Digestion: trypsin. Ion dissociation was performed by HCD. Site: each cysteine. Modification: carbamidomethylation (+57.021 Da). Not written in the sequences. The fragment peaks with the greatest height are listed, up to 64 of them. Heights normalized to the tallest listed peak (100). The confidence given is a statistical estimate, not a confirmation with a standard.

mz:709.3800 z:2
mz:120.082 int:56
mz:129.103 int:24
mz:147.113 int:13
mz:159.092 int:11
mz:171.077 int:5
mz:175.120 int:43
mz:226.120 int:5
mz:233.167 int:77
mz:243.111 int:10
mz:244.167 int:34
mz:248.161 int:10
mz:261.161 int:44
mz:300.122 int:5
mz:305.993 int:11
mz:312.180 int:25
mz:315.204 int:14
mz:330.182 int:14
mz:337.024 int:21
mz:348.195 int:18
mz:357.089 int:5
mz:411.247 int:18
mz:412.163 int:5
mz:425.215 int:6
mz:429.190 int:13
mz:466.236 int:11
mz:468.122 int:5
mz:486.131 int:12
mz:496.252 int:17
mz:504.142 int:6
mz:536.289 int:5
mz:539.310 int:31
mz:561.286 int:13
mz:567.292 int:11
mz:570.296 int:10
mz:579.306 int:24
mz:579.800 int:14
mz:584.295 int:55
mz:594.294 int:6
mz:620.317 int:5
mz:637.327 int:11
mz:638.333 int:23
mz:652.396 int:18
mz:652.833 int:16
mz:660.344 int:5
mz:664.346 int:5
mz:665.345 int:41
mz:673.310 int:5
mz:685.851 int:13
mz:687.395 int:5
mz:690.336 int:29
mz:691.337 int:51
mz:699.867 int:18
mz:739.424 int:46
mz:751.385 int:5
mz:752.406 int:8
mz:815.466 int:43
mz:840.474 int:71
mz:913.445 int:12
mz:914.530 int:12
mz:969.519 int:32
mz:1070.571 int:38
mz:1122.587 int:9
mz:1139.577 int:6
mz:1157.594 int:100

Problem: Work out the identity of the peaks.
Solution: y1 175.120, y2 312.180, y3 411.247, y4 539.310, y5 652.396, y6 739.424, y7 840.474, y8 969.519, y9 1070.571, y10 1157.594, y10^2 579.306, y11^2 652.833, b2 261.161, b3 348.195, y10-18 1139.577, y10-18^2 570.296, b3-18 330.182, a2 233.167, immonium F 120.082

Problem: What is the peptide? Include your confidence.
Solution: LFSTETSLQVHR [0.99]

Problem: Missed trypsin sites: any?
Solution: There are none.

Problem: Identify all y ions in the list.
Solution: y1, y2, y3, y4, y5, y6, y7, y8, y9, y10 and y11.